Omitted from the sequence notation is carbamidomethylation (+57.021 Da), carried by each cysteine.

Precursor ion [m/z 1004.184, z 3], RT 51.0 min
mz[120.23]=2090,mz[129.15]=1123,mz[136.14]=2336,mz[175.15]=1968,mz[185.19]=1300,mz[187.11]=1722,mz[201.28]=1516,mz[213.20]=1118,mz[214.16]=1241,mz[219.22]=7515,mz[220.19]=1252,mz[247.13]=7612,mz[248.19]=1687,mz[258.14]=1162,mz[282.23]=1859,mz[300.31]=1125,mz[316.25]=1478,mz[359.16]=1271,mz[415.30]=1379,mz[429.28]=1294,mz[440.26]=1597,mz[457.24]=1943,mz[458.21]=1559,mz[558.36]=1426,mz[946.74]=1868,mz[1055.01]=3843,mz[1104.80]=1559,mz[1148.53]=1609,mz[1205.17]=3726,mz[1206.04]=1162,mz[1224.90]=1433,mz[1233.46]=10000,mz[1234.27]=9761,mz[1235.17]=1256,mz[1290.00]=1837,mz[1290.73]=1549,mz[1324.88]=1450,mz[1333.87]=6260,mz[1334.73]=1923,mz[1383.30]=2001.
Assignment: VFVSLGGGSVSEGGAIRDNYFNLITPANR [90%]
Matched intensity: 48%
Cleavages seen: 8 of 28
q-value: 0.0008
Protein match: chitinase (NU08_3367, A0A444VW43)
Observed mass: 3009.530 Da
Identified fragments:
- y1, 175.15
- y4, 457.24
- y5, 558.36
- y17++, 946.74
- y19++, 1055.01
- y25++, 1290.00
- b2, 247.13
- b8++, 359.16
- y4-NH3, 440.26
- b4-H2O, 415.30
- a2, 219.22
- a13, 1148.53
- y24++ or b14, 1233.46
- imm(F), 120.23
- imm(Y), 136.14

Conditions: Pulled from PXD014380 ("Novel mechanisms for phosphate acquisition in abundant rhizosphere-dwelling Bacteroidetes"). Sample species: Flavobacterium sp. 316. The sample: strain: DSM2064 (UW101); treatment: phosphate replete; dose: 1.4 mM KH2PO4; medium: Minimal A medium with glucose. Digestion of the proteins employed trypsin. The mass spectrometer used for acquisition was Orbitrap Fusion ETD. Low-resolution MS/MS; allow 0.5 m/z on fragment masses.